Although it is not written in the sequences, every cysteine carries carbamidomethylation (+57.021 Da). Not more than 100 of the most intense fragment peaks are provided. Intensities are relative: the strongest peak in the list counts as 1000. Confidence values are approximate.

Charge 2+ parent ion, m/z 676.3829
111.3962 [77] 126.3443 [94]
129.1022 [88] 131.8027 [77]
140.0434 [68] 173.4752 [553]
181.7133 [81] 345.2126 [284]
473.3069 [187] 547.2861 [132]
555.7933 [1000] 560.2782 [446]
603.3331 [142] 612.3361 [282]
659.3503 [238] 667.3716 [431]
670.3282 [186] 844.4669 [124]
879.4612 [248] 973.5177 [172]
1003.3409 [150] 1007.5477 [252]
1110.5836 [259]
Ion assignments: 129.1022 (y1-H2O) | 345.2126 (y3) | 473.3069 (y4) | 547.2861 (y9-NH3²⁺) | 555.7933 (y9²⁺) | 603.3331 (b10²⁺) | 612.3361 (y10²⁺) | 667.3716 (p-H2O²⁺) | 844.4669 (y7) | 879.4612 (b7) | 973.5177 (y8) | 1007.5477 (b8) | 1110.5836 (y9)
Assignment: KIHEELEKPTK, probability 99%
PTMs: none | Chemical formula: C60H102N16O19 | Monoisotopic mass: 1350.7507 Da | Matched intensity: 65% | Cleavages seen: 7 of 10 | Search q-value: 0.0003 | Protein match: Mismatch-binding protein cmb1 (SJAG_02557, B6K0K1) | Order not shown by the fragments: E5-E7, P9-T10

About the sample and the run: The sample derives from Schizosaccharomyces japonicus. Experimental condition: material: vegetative cells; genotype: Pab2-TurboID fusion; treatment: bait: Pab2-TurboID proximity labeling; extract: streptavidin enrichment of biotinylated proteins. The digest was prepared with trypsin. The spectra come from Orbitrap Fusion, and fragmentation was by HCD.